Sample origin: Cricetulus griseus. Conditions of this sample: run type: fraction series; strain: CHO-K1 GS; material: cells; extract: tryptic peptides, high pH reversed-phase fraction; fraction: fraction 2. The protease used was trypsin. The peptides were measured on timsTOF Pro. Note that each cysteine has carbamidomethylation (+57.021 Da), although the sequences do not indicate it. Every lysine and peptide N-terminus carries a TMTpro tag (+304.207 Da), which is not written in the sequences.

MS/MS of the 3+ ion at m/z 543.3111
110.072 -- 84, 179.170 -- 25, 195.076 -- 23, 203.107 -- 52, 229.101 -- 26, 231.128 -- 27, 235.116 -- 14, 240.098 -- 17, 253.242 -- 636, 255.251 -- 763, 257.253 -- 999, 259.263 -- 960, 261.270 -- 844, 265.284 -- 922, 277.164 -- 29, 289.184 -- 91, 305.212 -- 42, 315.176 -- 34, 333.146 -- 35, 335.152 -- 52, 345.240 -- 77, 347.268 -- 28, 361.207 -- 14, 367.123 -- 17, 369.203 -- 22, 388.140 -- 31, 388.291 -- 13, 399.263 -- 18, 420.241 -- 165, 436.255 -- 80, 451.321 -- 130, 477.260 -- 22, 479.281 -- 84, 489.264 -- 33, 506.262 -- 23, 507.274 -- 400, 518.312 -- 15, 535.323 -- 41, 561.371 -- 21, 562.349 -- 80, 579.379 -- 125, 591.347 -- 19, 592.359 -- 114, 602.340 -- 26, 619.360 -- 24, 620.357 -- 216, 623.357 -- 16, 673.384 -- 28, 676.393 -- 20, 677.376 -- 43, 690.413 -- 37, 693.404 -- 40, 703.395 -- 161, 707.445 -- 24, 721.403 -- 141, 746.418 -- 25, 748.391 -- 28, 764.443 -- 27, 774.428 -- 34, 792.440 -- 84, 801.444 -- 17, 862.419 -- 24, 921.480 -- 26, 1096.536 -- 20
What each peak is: 451.321 y1 +K, 579.379 y2 +Q, 707.445 y3 +Q, 420.241 b1 +D, 507.274 b2 +S, 620.357 b3 +L, 721.403 b4 +T, 792.440 b5 +A, 921.480 b6 +E, 561.371 y2-H2O, 562.349 y2-NH3, 690.413 y3-NH3, 489.264 b2-H2O, 602.340 b3-H2O, 703.395 b4-H2O, 774.428 b5-H2O, 479.281 a2, 592.359 a3, 764.443 a5, 305.212 intact tag
Match: DSLTAEQQK - 0.99
Modifications: only the fixed ones; Calculated mass: 1626.9074 Da; Precursor error: +2.5 ppm; Intensity explained: 24%; Cleavages seen: 8 of 8; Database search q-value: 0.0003; Residues the ladder does not order: none